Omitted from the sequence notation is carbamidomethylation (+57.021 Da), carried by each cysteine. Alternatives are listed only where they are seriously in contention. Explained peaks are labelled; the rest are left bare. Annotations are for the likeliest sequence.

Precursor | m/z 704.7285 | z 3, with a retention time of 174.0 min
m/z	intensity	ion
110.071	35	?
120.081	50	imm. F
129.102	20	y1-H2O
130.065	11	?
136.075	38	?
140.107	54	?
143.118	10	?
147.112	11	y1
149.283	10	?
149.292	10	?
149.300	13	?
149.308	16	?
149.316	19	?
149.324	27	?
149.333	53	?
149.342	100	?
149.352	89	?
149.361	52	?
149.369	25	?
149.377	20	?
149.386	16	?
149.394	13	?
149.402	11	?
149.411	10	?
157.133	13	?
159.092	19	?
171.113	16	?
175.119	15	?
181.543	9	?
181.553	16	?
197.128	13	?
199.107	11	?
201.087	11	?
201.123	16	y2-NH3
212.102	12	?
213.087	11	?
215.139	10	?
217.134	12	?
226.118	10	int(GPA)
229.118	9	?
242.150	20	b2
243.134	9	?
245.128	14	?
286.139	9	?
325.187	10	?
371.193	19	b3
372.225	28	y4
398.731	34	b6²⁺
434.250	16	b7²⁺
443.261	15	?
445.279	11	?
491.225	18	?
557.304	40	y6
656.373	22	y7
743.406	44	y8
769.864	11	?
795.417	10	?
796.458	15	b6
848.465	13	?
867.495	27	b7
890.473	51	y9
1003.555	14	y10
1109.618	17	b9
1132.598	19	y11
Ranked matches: {"IQEIQK[Propionyl]AIELFSVGQGPAK": "90%"}
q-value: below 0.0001
From protein: Glycylpeptide N-tetradecanoyltransferase 1 (NMT1, P30419)
Position in protein: 89-107
Taxon: Homo sapiens
Measured neutral mass: 2111.164 Da

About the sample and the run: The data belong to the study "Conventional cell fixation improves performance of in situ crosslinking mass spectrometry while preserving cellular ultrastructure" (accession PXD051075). The study covers Escherichia coli and Homo sapiens. Proteolytic enzyme: trypsin. Acquired on Orbitrap Eclipse with HCD.